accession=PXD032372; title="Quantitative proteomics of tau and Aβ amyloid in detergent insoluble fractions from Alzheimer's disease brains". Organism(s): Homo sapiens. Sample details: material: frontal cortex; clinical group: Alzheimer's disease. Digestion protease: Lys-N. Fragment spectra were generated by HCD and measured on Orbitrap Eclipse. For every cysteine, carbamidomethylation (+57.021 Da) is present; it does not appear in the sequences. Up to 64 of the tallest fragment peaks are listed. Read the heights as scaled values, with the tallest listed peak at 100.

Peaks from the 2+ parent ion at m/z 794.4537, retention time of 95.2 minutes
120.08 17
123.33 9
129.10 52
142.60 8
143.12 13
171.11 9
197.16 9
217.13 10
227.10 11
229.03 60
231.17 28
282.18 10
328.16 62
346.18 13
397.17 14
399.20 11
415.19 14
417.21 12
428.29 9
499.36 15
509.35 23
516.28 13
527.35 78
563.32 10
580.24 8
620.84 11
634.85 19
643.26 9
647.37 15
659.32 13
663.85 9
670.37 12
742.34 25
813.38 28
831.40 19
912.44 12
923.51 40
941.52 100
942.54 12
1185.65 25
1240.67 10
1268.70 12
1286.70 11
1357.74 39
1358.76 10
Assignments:
120.08 imm F
143.12 internal-AV-CO
171.11 internal-AV
227.10 internal-PE
231.17 y2+
328.16 internal-TPF-H2O
346.18 internal-TPF
417.21 internal-PFTA
428.29 b4+
499.36 a5+
509.35 b5-H2O+
516.28 internal-PFTAV
527.35 b5+
634.85 b12-H2O++
647.37 y6+
670.37 b13-H2O++
923.51 b9-H2O+
941.52 b9+
1185.65 b11+
1268.70 b12-H2O+
1286.70 b12+
1357.74 b13+
Best hit: KVLSVPESTPFTAVL
Probability: 0.90
Not ruled out: none found
Modified residues: none; Calculated monoisotopic mass: 1586.8920 Da; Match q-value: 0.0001; From protein: Ubiquitin-fold modifier 1 (UFM1, P61960); Protein positions: 19-33; Measured neutral mass: 1586.893 Da